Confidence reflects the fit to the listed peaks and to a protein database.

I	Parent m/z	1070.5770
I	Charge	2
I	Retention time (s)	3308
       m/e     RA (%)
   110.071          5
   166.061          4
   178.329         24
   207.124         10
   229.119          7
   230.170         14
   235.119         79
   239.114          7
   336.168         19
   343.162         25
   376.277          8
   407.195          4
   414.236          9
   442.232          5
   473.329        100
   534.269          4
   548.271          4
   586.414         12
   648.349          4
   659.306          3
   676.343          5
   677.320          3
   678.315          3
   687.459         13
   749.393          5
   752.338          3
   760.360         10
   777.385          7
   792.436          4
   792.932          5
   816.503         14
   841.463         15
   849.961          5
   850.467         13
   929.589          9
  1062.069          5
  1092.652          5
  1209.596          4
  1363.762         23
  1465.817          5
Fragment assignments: 110.07 is imm. H | 207.12 is PH-CO internal | 229.12 is b(2)+ | 230.17 is cleaved tag | 235.12 is PH internal | 239.11 is HT internal | 336.17 is PHT internal | 343.16 is b(3)+ | 376.28 is y(1)+ | 414.24 is a(4)+ | 442.23 is b(4)+ | 473.33 is y(2)+ | 548.27 is PSSYI internal | 586.41 is y(3)+ | 648.35 is a(6)+ | 676.34 is b(6)+ | 677.32 is PSSYIE internal | 687.46 is y(4)+ | 749.39 is a(7)+ | 760.36 is b(7)-NH3+ | 777.39 is b(7)+ | 792.44 is y(12)-H2O++ | 792.93 is y(12)-NH3++ | 816.50 is y(5)+ | 841.46 is y(13)-NH3++ | 849.96 is y(13)++ | 929.59 is y(6)+ | 1062.07 is parent-NH3++ | 1092.65 is y(7)+ | 1363.76 is y(10)+
Proposed peptides:
1. LDNVPHTPSSYIETLPK[TMT6plex] (very high, 99%)
Formula: C94[13C]4H155N22[15N]O30 | Calculated mass: 2139.1415 Da | Matched intensity: 87% | Bond coverage: 12 of 16 | Species: Homo sapiens

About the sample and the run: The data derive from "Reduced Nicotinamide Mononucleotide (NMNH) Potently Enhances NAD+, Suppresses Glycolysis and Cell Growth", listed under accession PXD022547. The sample comes from Homo sapiens. Recorded for this sample: material: cultured cells. Protease: trypsin. MS2 spectra: HCD, acquired on Orbitrap Fusion Lumos.